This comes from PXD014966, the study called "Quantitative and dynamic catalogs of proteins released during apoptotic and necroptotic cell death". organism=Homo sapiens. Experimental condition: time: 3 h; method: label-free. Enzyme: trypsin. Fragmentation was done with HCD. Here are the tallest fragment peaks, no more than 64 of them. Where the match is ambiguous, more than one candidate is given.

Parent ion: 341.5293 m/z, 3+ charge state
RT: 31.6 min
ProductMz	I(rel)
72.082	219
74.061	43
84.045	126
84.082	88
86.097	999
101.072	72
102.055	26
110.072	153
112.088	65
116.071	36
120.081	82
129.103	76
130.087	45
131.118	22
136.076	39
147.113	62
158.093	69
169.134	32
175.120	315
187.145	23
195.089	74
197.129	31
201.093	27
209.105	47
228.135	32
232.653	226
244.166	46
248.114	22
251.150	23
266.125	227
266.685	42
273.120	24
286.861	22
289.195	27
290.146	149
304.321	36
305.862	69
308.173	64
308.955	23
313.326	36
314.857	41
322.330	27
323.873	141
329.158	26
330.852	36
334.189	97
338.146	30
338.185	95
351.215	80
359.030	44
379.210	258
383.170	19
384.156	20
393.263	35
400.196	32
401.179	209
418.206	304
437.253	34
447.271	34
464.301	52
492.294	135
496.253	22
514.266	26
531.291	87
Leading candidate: AGHLILQDR (0.99)
Mods: none
Elemental formula: C44H75N15O13
Monoisotopic mass: 1021.5669 Da
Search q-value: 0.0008
Neutral mass: 1021.566 Da
Annotation:
mz,ion
84.045,immonium Q-NH3
86.097,immonium L/I
101.072,a2+
110.072,immonium H
112.088,immonium R-NH3
158.093,y1-NH3+
175.120,y1+
195.089,int(GH)
201.093,y3-NH3++
248.114,b3-H2O+
251.150,int(HL)
266.125,b3+
273.120,y2-NH3+
290.146,y2+
308.173,int(GHL)
351.215,a4+
379.210,b4+
400.196,y3-H2O+
401.179,y3-NH3+
418.206,y3+
464.301,a5+
492.294,b5+
514.266,y4-NH3+
531.291,y4+